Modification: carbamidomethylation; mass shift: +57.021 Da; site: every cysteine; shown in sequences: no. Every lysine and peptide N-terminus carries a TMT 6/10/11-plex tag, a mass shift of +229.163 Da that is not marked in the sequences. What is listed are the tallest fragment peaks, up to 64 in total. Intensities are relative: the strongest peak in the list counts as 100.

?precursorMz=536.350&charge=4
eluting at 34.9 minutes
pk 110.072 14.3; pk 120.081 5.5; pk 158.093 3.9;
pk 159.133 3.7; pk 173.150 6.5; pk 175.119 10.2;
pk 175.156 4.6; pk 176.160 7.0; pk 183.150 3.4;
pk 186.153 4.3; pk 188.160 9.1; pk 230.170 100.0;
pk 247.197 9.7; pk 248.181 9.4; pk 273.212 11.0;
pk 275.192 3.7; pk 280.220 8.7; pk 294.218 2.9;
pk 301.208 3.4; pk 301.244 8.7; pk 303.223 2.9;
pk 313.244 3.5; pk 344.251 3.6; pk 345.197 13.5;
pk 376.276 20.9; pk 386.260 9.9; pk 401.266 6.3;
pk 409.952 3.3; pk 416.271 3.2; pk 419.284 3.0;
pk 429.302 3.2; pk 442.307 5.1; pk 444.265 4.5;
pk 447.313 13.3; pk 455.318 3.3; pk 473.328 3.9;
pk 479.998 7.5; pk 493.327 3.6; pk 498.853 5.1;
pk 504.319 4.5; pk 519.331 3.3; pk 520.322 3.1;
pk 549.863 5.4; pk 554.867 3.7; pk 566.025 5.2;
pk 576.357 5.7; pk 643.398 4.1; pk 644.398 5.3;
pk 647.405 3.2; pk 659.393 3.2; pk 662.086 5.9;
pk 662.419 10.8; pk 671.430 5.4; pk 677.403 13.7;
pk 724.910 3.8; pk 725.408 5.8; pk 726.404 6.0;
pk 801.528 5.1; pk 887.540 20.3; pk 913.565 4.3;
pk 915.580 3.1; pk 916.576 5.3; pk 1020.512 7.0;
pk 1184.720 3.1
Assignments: 230.170 whole tag, 345.197 b1, 376.276 y1, 401.266 b3^2, 416.271 a2, 419.284 b5^3, 429.302 y2-H2O, 444.265 b2, 447.313 y2, 566.025 b9^3, 576.357 y3, 659.393 y4-H2O, 662.419 y8-H2O^2, 671.430 y8^2, 677.403 y4, 801.528 b3, 887.540 y6
First choice: DVKPKPITEAK
Reliability: 99%
Modified residues: only the fixed ones | Molecular formula: C87[13C]16H176N18[15N]4O25 | Calculated monoisotopic mass: 2141.3595 Da | Explained intensity: 48% | Bond coverage: 8 of 10 | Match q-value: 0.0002

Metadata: In terms of species, the sample is from Mus musculus. Enzyme: trypsin. Spectra were acquired on Q Exactive HF.